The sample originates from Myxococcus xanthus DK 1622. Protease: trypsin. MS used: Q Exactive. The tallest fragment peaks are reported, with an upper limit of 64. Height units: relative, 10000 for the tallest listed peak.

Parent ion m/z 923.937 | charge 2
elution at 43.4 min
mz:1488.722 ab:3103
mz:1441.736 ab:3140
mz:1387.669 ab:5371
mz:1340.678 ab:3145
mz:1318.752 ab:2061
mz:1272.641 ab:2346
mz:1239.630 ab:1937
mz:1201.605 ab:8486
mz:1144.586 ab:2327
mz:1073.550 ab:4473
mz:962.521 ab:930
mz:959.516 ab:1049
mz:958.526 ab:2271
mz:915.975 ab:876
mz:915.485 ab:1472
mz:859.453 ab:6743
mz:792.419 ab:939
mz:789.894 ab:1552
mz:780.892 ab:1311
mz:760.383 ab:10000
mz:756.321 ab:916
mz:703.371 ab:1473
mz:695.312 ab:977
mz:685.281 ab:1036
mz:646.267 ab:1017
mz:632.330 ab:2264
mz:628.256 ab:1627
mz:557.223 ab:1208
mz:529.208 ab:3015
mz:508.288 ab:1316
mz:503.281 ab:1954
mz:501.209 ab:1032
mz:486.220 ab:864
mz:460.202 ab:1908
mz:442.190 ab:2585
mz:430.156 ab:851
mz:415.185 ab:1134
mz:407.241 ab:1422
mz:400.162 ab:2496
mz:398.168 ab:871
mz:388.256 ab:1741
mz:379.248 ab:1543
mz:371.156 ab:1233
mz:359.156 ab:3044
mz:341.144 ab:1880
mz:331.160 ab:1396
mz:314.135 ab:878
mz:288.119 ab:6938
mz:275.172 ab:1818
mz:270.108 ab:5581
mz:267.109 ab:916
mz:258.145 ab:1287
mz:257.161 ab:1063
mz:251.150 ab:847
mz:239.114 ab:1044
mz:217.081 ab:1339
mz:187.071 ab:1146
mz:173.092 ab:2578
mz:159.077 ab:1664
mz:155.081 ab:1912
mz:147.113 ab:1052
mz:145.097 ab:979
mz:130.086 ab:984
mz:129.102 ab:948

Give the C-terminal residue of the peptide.
Residue: lysine (K).

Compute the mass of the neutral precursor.
First m/z − 1.00728, then × 2: 1845.859 Da.

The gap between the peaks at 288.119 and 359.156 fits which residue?
The observed gap, 71.037, agrees with the residue mass of alanine (A), 71.037.

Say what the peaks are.
147.11 y1 +K
275.17 y2 +Q
388.26 y3 +L
503.28 y4 +D
632.33 y5 +E
760.38 y7 +GA
859.45 y8 +V
958.53 y9 +V
1073.55 y10 +D
1144.59 y11 +A
1201.61 y12 +G
1272.64 y13 +A
1387.67 y14 +N[+0.9840]
1488.72 y15 +T
173.09 b2 +AT
288.12 b3 +D
359.16 b4 +A
460.20 b5 +T
646.27 b7 +N[+0.9840]A
129.10 y1-H2O
130.09 y1-NH3
257.16 y2-H2O
258.15 y2-NH3
155.08 b2-H2O
270.11 b3-H2O
341.14 b4-H2O
442.19 b5-H2O
557.22 b6-H2O
628.26 b7-H2O
685.28 b8-H2O
756.32 b9-H2O
145.10 a2
331.16 a4
159.08 int DA-CO
187.07 int DA
217.08 int TD
486.22 int EDLQ

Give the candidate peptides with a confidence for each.
ATDATN[+0.9840]AGADVVGAEDLQK
Probability correct: 0.99